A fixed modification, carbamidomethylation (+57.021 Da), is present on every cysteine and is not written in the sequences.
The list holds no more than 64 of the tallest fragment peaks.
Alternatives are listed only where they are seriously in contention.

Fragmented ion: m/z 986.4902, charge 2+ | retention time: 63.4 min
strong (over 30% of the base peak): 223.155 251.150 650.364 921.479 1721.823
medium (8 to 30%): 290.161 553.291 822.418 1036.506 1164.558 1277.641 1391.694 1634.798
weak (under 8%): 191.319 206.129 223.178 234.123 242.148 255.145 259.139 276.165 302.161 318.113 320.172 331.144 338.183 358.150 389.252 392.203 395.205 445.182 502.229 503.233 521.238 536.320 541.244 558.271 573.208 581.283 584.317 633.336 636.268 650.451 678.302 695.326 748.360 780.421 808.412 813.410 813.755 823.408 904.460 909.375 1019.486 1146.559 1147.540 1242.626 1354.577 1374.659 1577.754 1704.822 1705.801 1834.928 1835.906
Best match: HISGWNLQDVGDNFLTR
Confidence: 0.99
PTMs: none
Elemental formula: C87H130N26O27
Matched intensity: 82%
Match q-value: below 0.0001
Residues the ladder does not order: G11-D12, T16-R17
Peak identities:
223.155  a2
242.148  int. LQ
251.150  b2
259.139  y2-NH3
276.165  y2
320.172  b3-H2O
338.183  b3
358.150  int. GWN
389.252  y3
395.205  b4
445.182  int. SGWN
536.320  y4
553.291  a5
581.283  b5
633.336  y5-NH3
650.364  y5
678.302  b6-NH3
695.326  b6
748.360  y6-NH3
780.421  a7
808.412  b7
822.418  y7
904.460  y8-NH3
921.479  y8
1019.486  y9-NH3
1036.506  y9
1146.559  y10-H2O
1147.540  y10-NH3
1164.558  y10
1277.641  y11
1374.659  y12-NH3
1391.694  y12
1634.798  y14
1721.823  y15
1834.928  y16

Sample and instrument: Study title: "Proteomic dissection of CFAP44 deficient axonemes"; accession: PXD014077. Derived from Leishmania mexicana MHOM/GT/2001/U1103. Experimental condition: strain: MHOM/GT/2001/U1103 Cas9 T7; material: flagellar skeletons (axonemes) of promastigotes; genotype: parental (Cas9 T7); extract: detergent- and salt-insoluble flagellar skeleton fraction. Protein cleavage by trypsin. Acquired on Q Exactive with HCD.